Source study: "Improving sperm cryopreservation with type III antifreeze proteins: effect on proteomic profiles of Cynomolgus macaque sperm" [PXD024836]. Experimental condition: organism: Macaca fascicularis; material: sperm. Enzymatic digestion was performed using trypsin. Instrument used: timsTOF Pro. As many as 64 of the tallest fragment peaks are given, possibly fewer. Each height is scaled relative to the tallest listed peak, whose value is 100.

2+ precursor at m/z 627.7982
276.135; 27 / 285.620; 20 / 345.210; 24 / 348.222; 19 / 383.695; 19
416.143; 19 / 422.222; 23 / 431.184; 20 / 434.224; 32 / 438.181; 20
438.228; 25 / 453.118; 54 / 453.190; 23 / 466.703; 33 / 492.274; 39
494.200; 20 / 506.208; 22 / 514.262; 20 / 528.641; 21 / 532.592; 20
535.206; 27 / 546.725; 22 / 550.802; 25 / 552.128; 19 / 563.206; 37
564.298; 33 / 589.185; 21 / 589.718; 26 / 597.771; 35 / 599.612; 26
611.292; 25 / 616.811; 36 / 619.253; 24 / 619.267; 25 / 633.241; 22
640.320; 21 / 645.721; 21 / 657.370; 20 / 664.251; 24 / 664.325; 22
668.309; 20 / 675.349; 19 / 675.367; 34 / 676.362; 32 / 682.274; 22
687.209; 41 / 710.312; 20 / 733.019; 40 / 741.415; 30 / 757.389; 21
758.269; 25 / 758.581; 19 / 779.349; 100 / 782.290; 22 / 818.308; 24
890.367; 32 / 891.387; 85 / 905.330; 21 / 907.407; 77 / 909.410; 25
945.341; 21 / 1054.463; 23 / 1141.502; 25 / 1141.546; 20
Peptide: LSFQDGDFPTK - very strong
Modified residues: none | Molecular formula: C57H83N13O19 | Mass error: -8.7 ppm | Explained intensity: 16% | Bonds covered: 6 of 10 | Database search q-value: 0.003 | Observed mass: 1253.582 Da
Peak identities:
y3: 345.210
y4: 492.274
y6: 664.325
y7: 779.349
y8: 907.407
y10: 1141.502